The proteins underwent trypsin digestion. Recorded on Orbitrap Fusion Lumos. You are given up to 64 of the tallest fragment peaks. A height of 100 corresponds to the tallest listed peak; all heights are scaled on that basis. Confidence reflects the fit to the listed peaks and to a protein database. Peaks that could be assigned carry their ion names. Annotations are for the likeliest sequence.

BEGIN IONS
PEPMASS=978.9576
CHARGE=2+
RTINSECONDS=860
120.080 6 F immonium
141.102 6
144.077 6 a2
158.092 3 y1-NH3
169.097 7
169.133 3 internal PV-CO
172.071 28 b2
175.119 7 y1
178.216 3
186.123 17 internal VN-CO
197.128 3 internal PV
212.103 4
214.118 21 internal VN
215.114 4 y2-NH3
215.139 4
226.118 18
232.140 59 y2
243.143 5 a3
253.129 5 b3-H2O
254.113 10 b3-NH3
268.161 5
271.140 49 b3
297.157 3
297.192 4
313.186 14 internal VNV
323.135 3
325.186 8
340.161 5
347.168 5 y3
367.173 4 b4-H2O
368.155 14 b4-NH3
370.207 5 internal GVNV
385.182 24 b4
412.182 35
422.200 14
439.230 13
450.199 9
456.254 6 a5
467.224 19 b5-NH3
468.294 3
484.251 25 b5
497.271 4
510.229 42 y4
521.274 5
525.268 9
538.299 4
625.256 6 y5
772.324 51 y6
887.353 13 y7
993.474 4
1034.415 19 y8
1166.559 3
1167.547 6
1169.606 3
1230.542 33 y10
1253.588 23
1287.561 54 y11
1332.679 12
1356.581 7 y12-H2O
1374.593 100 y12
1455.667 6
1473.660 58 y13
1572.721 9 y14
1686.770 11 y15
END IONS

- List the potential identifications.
  NGVNVVSGPVFDFDYDGR
Confidence: 99%

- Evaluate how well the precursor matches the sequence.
  Using the theoretical m/z of 978.9580, one obtains an error of -0.4 ppm.

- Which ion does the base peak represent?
  Identity of m/z 1374.593: y12 - the last 12 residues (SGPVFDFDYDGR), charge 1+.

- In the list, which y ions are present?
  y1, y2, y3, y4, y5, y6, y7, y8, y10, y11, y12, y13, y14 and y15.

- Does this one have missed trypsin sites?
  Zero.